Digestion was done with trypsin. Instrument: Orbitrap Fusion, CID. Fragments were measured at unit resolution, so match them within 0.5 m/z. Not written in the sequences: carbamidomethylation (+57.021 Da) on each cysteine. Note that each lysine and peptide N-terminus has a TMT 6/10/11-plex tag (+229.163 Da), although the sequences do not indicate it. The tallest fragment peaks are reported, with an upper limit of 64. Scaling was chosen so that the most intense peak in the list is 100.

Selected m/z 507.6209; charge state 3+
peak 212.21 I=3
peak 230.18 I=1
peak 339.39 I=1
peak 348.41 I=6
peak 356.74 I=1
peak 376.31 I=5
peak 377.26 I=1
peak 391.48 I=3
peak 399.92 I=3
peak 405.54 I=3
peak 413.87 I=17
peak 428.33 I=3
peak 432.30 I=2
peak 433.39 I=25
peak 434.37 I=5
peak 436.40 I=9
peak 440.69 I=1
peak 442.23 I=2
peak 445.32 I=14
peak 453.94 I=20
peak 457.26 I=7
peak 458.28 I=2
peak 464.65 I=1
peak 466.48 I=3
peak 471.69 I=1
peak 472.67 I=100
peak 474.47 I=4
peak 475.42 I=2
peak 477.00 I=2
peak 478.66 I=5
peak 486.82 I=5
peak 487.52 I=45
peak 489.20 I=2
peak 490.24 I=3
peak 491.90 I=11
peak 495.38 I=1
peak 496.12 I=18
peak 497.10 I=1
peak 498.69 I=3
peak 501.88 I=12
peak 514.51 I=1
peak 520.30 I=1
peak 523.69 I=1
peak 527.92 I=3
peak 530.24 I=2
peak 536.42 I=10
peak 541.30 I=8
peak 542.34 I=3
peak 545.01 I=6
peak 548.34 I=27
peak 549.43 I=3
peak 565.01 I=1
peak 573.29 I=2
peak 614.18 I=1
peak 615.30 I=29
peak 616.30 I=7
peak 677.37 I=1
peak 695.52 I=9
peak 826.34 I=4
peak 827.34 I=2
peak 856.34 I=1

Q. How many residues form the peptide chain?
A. 10 residues in total.

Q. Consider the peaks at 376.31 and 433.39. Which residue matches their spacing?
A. They sit 57.08 apart, and that matches glycine (G) (residue mass 57.02).

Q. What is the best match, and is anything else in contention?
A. VATNPNFDGK
Posterior probability: 0.99

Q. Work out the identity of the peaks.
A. [(376.31, "y1"), (377.26, "y1 iso1"), (413.87, "b6++"), (433.39, "y2"), (434.37, "y2 iso1"), (453.94, "y6++"), (487.52, "b7++"), (530.24, "y3-H2O"), (545.01, "b8++"), (548.34, "y3"), (549.43, "y3 iso1"), (573.29, "b9++"), (615.30, "b4"), (616.30, "b4 iso1"), (695.52, "y4"), (826.34, "b6"), (827.34, "b6 iso1")]

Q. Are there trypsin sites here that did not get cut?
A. Zero.